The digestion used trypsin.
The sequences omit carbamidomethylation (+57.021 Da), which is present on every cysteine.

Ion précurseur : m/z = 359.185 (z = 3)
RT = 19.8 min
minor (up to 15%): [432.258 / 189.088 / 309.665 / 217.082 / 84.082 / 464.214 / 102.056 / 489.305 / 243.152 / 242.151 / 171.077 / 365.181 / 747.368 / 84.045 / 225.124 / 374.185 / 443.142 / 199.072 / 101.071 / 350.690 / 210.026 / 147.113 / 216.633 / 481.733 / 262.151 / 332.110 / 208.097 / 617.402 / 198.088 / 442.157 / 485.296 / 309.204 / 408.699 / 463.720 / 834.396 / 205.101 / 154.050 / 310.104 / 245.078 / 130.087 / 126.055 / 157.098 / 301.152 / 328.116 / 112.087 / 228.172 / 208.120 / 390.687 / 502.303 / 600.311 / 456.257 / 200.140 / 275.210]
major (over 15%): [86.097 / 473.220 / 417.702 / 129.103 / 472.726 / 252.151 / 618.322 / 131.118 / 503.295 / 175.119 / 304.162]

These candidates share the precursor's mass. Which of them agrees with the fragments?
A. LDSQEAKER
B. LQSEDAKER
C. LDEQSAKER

B
For the b and y ions, the match counts are 7 for A, 14 for B and 7 for C.

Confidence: firm, 99%
Ion assignments: 84.045 is imm(E-H2O), 84.082 is imm(K-NH3), 86.097 is imm(L/I), 101.071 is imm(Q), 102.056 is imm(E), 112.087 is imm(R-NH3), 175.119 is y1, 189.088 is internal SE-CO, 199.072 is internal SE-H2O, 200.140 is internal AK, 208.120 is y3-NH3^2, 216.633 is y3^2, 217.082 is internal SE, 225.124 is b2-NH3, 242.151 is b2, 245.078 is internal ED, 252.151 is y4^2, 301.152 is y5-NH3^2, 304.162 is y2, 309.665 is y5^2, 332.110 is internal SED, 365.181 is y6-H2O^2, 374.185 is y6^2, 408.699 is y7-H2O^2, 417.702 is y7^2, 432.258 is y3, 472.726 is y8-H2O^2, 473.220 is y8-NH3^2, 481.733 is y8^2, 503.295 is y4, 600.311 is y5-H2O, 618.322 is y5, 747.368 is y6, 834.396 is y7